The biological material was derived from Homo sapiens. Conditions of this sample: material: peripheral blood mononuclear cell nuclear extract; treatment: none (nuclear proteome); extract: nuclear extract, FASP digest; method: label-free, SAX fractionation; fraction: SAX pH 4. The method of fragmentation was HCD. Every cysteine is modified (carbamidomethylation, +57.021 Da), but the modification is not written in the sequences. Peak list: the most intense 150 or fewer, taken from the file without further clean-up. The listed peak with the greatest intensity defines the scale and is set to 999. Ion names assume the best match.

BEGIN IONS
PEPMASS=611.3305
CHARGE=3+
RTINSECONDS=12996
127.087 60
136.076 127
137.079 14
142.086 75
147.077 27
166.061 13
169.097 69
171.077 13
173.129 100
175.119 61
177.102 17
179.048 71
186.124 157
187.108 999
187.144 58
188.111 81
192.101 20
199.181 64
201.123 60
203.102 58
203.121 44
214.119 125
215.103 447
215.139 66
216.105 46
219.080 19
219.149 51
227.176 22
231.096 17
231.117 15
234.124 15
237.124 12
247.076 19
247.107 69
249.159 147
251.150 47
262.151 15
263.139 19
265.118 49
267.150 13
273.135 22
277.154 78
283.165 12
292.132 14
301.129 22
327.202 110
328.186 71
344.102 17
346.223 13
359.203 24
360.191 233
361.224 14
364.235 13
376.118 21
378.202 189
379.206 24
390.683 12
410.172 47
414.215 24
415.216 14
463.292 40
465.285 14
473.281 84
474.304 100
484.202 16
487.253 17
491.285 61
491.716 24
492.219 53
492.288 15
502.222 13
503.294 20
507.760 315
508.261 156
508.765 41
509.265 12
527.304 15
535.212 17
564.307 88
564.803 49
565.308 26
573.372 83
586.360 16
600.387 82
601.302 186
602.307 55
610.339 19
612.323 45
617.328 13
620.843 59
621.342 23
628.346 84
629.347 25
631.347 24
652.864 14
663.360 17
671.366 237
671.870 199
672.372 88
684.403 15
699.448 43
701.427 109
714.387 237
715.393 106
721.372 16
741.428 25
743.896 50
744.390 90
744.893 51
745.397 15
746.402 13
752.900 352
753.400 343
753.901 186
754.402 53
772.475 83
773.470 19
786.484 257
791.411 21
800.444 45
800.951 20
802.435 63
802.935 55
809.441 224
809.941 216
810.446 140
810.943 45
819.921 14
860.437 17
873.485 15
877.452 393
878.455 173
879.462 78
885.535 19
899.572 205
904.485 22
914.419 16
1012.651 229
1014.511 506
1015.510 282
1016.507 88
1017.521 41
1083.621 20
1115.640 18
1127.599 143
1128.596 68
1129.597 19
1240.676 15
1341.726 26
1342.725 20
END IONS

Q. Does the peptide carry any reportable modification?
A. No.

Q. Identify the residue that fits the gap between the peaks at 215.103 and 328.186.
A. The difference is 113.083, which corresponds to leucine or isoleucine (L/I), residue mass 113.084.

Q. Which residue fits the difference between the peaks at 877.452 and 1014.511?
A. The observed gap, 137.059, agrees with the residue mass of histidine (H), 137.059.

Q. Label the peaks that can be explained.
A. 136.08 immonium Y | 137.08 immonium Y+i | 187.11 a2 | 187.14 internal-TL-CO | 188.11 a2+i | 199.18 internal-LI-CO | 203.10 y2 | 215.10 b2 | 215.14 internal-TL | 216.11 b2+i | 227.18 internal-LI | 237.12 internal-YT-CO | 247.11 internal-YT-H2O | 249.16 internal-IY-CO | 251.15 internal-IH | 265.12 internal-YT | 273.14 internal-HY-CO | 277.15 internal-IY | 301.13 internal-HY | 328.19 b3 | 359.20 y3 | 360.19 internal-IYT-H2O | 364.24 internal-LIH | 378.20 internal-IYT | 379.21 internal-IYT+i | 414.22 internal-IHY | 415.22 internal-IHY+i | 465.29 internal-TLIH | 491.29 internal-IYTL | 492.29 internal-IYTL+i | 507.76 y8^2 | 508.26 y8^2+i | 508.77 y8^2+2i | 509.27 y8^2+3i | 564.31 y9^2 | 564.80 y9^2+i | 565.31 y9^2+2i | 601.30 y5 | 602.31 y5+i | 620.84 y10^2 | 621.34 y10^2+i | 671.37 y11^2 | 671.87 y11^2+i | 672.37 y11^2+2i | 714.39 y6 | 715.39 y6+i | 743.90 y12-H2O^2 | 744.39 y12-NH3^2 | 744.89 y12-NH3^2+i | 745.40 y12-NH3^2+2i | 752.90 y12^2 | 753.40 y12^2+i | 753.90 y12^2+2i | 754.40 y12^2+3i | 809.44 y13^2 | 809.94 y13^2+i | 810.45 y13^2+2i | 810.94 y13^2+3i | 877.45 y7 | 878.46 y7+i | 879.46 y7+2i | 1014.51 y8 | 1015.51 y8+i | 1016.51 y8+2i | 1127.60 y9 | 1128.60 y9+i | 1129.60 y9+2i | 1240.68 y10 | 1341.73 y11 | 1342.73 y11+i

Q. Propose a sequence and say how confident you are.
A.
#1 DVIYTLIHYINQRPS (0.99)

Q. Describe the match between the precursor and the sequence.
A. m/z calculated: 611.3282. Resulting error: +3.7 ppm.